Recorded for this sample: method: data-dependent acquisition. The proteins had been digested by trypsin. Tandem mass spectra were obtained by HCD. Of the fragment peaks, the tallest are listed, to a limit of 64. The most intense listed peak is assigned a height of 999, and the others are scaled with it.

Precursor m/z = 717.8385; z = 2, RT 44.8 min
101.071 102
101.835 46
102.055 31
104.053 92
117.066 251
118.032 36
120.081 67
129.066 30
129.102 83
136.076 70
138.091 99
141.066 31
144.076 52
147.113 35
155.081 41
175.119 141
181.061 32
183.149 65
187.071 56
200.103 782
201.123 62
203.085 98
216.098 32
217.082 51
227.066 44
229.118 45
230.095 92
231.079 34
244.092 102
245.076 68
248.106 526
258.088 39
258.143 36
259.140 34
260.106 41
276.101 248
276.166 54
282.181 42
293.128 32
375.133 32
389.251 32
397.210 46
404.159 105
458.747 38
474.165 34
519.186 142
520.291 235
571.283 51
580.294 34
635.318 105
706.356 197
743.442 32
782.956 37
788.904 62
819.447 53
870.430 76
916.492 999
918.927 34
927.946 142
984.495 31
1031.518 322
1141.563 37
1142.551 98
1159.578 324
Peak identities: 916.492 (y8); 248.106 (a2); 1159.578 (y10); 1031.518 (y9); 117.066 (a1); 276.101 (b2); 520.291 (y4); 706.356 (y6); 519.186 (b4); 175.119 (y1); 635.318 (y5); 404.159 (b3); 101.071 (imm(Q)); 244.092 (int(QD)); 1142.551 (y10-NH3); 104.053 (imm(M)); 187.071 (int(AD)); 276.166 (y2); 819.447 (y7); 571.283 (y10-H2O^2+); 397.210 (int(DPIA)); 282.181 (int(PIA)); 260.106 (int(MQ)); 258.088 (b2-H2O); 458.747 (y8^2+); 1141.563 (y10-H2O); 259.140 (y2-NH3); 580.294 (y10^2+); 375.133 (int(MQD)); 389.251 (y3); 216.098 (int(QD-CO))
Likeliest peptide: (cam)-SMQDPIADMLTR - 0.35; SM(cam)QDPIADMLTR - 0.35
Too few site-determining ions to place the modification firmly.
Precursor neutral mass: 1433.662 Da